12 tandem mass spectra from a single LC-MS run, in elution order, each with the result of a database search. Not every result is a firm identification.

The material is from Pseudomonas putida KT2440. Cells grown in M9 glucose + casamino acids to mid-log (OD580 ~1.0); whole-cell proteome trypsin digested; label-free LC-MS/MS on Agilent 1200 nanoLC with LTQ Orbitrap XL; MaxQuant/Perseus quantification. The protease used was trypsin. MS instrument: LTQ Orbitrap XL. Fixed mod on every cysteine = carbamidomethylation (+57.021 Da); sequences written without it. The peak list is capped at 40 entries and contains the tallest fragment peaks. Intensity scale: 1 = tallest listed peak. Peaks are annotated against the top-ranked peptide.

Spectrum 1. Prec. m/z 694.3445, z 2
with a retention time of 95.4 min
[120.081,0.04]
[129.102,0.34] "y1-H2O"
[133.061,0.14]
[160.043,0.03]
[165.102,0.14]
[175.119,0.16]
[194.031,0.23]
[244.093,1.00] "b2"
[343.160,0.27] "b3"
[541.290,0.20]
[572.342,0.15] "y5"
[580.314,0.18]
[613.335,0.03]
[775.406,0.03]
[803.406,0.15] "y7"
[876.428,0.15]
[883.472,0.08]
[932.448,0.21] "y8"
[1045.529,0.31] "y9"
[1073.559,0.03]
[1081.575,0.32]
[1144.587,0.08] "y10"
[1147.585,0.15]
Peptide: DQVLEACPTLNK
P(correct): 45%
Next best: DQVLEACPTINK (confidence 45%)
The I/L forms fit the peaks equally well.
Observed mass: 1386.674 Da

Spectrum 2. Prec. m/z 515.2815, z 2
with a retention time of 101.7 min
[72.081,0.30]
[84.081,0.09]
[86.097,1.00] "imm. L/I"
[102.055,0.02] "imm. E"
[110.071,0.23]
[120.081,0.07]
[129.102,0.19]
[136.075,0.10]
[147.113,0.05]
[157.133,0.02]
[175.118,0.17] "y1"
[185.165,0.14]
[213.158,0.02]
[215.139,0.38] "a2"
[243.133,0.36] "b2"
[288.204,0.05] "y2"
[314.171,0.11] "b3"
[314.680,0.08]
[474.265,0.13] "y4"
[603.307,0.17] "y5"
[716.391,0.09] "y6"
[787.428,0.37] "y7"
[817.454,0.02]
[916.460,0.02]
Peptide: LEALEGEIR
P(correct): 99%
Precursor mass error: -1.7 ppm
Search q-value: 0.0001
Organism: Pseudomonas putida
Observed mass: 1028.548 Da
Order not shown by the fragments: L1-E2, G6-E7

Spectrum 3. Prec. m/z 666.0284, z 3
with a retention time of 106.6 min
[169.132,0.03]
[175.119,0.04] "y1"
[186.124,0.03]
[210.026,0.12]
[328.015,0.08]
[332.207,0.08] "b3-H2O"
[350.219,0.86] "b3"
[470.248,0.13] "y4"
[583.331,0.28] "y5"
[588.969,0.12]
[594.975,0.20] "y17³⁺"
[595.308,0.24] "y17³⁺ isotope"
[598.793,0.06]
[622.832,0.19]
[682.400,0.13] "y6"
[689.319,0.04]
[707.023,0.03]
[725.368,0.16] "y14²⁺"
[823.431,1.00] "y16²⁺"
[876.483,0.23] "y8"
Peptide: VLHPVAGNSMLGHVIHSAR selected as M+1
P(correct): 90%
Observed mass: 1995.063 Da (M+1 peak)
Order not shown by the fragments: V1-L2, P4-V5, A6-L11, G12-H13, H16-A18

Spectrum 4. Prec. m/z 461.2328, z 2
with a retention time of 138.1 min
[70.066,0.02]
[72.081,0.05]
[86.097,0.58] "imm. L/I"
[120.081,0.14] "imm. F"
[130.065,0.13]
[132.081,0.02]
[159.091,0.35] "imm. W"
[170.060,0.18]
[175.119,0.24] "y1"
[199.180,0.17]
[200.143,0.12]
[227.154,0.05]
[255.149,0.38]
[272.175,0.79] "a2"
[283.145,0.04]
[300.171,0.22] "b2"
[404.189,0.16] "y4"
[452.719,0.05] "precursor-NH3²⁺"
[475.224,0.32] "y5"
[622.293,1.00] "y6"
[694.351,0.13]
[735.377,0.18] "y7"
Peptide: WLFAGGDR
P(correct): 99%
Precursor mass error: +0.6 ppm
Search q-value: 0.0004
Organism: Pseudomonas putida
Observed mass: 920.451 Da
Order not shown by the fragments: G5-D7

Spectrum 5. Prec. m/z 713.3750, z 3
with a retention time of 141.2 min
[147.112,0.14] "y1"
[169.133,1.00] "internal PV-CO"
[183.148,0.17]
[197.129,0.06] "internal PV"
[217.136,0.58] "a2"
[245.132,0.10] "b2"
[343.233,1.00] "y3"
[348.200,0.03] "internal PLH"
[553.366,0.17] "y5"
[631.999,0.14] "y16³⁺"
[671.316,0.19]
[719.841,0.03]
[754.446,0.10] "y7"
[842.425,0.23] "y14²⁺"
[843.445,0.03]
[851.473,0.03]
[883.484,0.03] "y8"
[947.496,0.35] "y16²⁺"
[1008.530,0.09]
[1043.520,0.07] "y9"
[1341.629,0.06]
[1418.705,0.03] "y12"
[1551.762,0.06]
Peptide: LMPLHKDLFCESNPIPVK
P(correct): 99%
Precursor mass error: -1.5 ppm
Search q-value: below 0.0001
Organism: Pseudomonas putida
Observed mass: 2137.103 Da
Order not shown by the fragments: L1-M2, P3-L4, H5-K6, D7-F9, S12-N13, P14-I15, P16-V17

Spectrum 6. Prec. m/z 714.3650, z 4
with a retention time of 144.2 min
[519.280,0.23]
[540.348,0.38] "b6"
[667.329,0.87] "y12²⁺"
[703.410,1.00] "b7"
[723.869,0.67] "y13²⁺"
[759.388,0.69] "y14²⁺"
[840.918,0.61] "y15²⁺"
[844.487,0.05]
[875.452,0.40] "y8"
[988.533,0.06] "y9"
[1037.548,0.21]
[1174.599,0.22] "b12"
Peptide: KGGVVVYPTDSAYALGCQIGDKSAIER
P(correct): 90%
Precursor mass error: -0.8 ppm
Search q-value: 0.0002
Organism: Pseudomonas putida
Observed mass: 2853.431 Da
Order not shown by the fragments: K1-V6, P8-A12, G16-Q18, G20-R27

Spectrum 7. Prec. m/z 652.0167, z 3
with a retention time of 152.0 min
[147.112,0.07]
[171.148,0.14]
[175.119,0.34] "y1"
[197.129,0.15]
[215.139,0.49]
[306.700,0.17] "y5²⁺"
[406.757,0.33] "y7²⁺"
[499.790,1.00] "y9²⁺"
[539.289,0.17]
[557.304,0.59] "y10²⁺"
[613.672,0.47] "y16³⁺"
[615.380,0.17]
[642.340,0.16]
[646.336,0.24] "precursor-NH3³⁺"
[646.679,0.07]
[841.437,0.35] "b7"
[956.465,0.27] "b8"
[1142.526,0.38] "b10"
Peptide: DLLREVDDGELSPALRR
P(correct): 90%
Precursor mass error: +0.2 ppm
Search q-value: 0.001
Organism: Pseudomonas putida
Observed mass: 1953.028 Da
Order not shown by the fragments: L2-D7, G9-E10, L11-S12, P13-R16

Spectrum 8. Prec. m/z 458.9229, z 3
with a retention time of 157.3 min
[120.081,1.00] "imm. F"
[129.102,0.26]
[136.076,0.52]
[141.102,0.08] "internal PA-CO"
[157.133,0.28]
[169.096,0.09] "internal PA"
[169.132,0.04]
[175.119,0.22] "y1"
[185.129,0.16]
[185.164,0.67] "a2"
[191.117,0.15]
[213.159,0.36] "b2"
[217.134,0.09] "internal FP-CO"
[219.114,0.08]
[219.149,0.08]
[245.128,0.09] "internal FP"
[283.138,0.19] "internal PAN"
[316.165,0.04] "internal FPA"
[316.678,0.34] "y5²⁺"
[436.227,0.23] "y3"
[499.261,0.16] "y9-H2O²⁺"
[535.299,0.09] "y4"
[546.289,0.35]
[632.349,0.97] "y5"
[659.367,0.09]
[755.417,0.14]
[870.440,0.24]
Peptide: IVFPANTPVNFR
P(correct): 85%
Precursor mass error: +0.9 ppm
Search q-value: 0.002
Observed mass: 1373.747 Da
Order not shown by the fragments: I1-V2, F3-T7, N10-F11

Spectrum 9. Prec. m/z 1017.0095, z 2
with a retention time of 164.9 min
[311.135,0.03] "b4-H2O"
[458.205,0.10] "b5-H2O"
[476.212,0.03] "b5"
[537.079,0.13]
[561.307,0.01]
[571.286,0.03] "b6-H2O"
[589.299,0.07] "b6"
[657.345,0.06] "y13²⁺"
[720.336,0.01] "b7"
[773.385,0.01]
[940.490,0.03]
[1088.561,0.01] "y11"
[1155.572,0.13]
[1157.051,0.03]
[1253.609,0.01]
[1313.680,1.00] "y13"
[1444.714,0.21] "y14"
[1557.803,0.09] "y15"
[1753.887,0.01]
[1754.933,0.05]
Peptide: EGAAFLMPQATTGAAQLAER
P(correct): 60%
Observed mass: 2032.004 Da

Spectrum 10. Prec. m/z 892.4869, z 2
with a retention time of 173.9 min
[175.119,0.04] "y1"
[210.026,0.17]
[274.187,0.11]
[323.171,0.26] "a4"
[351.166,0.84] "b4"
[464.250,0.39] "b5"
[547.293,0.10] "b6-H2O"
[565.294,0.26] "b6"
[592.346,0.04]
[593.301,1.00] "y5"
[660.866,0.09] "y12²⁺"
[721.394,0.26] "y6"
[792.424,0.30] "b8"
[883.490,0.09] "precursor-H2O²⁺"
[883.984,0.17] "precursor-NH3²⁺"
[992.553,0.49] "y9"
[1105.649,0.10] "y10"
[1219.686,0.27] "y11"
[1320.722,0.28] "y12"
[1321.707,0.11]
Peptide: [-17.0265]-QPAALTNLTGLKPTYGR
P(correct): 99%
Precursor mass error: -2.0 ppm
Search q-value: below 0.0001
Organism: Pseudomonas putida
Observed mass: 1782.959 Da
Order not shown by the fragments: Q1-A4, T9-L11, P13-G16

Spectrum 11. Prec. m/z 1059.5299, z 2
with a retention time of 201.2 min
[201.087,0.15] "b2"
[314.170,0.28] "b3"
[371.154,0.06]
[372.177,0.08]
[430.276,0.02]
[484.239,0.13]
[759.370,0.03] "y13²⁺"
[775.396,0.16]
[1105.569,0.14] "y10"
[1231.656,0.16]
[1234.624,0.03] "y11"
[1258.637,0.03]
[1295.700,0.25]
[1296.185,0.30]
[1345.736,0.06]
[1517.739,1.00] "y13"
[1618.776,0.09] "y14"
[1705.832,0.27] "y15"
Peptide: EALVSTPWESSAVQVMVER
P(correct): 90%
Precursor mass error: -0.5 ppm
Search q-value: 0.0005
Organism: Pseudomonas putida
Observed mass: 2117.045 Da
Order not shown by the fragments: E1-A2, P7-W8, S10-R19

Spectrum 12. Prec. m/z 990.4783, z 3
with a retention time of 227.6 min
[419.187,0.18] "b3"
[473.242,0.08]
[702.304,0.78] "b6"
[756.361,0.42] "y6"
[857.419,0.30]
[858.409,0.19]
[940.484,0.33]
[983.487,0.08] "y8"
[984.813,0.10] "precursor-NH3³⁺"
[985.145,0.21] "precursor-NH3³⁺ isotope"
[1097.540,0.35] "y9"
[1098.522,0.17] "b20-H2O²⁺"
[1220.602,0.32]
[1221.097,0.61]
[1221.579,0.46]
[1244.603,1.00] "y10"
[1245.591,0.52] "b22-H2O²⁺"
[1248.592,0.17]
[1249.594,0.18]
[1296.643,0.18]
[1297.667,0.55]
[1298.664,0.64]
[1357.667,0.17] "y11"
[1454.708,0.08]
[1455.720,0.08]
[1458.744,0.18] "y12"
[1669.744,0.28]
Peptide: MMRPGEPPTKDAAETLFNNLFFSAER
P(correct): 90%
Precursor mass error: -2.7 ppm
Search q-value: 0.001
Organism: Pseudomonas putida
Observed mass: 2968.413 Da
Order not shown by the fragments: M1-R3, P4-E6, P7-E14, N19-L20, F21-R26